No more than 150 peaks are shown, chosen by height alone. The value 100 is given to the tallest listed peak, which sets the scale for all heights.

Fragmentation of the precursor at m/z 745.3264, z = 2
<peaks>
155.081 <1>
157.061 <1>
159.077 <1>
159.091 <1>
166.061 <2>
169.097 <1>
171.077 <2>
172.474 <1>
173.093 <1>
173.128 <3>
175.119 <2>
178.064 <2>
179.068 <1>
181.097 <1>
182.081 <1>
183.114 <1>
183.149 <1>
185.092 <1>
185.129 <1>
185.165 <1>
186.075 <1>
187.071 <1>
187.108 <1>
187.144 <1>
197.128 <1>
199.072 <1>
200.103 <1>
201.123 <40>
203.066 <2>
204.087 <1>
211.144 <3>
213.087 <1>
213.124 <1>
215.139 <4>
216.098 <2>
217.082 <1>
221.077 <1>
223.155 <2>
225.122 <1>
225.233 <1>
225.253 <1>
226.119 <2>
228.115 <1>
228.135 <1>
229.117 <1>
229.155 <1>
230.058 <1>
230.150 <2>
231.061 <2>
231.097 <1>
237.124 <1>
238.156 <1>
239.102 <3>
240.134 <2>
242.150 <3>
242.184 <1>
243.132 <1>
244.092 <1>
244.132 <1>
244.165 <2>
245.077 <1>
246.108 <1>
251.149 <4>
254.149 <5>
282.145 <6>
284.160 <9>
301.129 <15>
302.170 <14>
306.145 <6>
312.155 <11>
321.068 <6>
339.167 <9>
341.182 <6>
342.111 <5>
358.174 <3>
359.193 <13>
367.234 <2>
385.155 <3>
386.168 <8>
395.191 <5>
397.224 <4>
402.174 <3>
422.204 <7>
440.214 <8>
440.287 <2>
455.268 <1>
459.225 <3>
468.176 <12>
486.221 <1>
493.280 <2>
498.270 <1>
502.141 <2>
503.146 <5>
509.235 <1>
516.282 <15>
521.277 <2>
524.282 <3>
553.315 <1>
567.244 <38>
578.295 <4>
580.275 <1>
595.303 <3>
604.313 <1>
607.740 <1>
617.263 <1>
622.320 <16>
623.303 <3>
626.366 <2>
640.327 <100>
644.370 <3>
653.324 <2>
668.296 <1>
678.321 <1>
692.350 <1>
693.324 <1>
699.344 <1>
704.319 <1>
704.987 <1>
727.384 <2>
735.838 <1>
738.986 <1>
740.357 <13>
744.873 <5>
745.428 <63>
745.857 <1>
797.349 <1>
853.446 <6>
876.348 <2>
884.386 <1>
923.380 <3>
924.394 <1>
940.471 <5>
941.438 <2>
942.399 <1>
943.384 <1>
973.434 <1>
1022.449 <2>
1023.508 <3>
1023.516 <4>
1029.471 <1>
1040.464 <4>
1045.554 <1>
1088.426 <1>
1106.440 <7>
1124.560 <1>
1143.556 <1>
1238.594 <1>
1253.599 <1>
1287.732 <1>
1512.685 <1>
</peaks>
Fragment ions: 175.12 = y1 | 524.28 = y4 | 653.32 = y5 | 740.36 = y6 | 853.45 = y7 | 940.47 = y8 | 1023.51 = y9-H2O | 1124.56 = y10-CH4SO | 1253.60 = y11-CH4SO
Interpretation: GDEM(ox)TSLSEYVSR
Confidence in the match: moderate, 75%
Lower-ranked matches: anything else - very low, 25%

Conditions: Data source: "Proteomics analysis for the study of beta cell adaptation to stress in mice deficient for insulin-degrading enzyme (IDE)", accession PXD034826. The specimen is from Mus musculus. The sample: strain: NOD; material: pancreatic islets. Protease used: trypsin. What were the spectra measured on? timsTOF. Fragment m/z values are singly charged equivalents where a charge could be assigned, and as recorded otherwise.